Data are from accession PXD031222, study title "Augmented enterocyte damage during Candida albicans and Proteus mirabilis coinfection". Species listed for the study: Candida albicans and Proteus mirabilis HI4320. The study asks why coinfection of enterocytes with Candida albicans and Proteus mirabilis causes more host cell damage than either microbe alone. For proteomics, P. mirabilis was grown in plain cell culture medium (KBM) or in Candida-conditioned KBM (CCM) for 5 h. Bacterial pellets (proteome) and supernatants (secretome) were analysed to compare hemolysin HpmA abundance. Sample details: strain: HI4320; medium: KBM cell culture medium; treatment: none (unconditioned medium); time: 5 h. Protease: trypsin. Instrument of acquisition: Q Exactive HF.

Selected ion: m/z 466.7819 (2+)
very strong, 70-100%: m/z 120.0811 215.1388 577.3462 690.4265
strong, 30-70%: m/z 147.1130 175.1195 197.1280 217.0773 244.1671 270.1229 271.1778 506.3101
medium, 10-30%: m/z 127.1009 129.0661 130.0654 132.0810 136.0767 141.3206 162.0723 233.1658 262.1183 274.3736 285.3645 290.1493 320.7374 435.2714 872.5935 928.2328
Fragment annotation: 175.12 y1 +R, 435.27 y3 +FI, 506.31 y4 +A, 577.35 y5 +A, 690.43 y6 +I, 271.18 y2-NH3, 215.14 a2, 290.15 AAF internal, 120.08 F immonium
Assignment: EIIAAFIR (prob. 0.99)
Calculated mass: 931.5491 Da
Precursor error: +0.2 ppm
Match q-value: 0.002
Protein: DNA gyrase subunit A (gyrA, B4EZ29)
Residues: 349-356
Observed mass: 931.549 Da
Residues the ladder does not order: E1-I2, F6-I7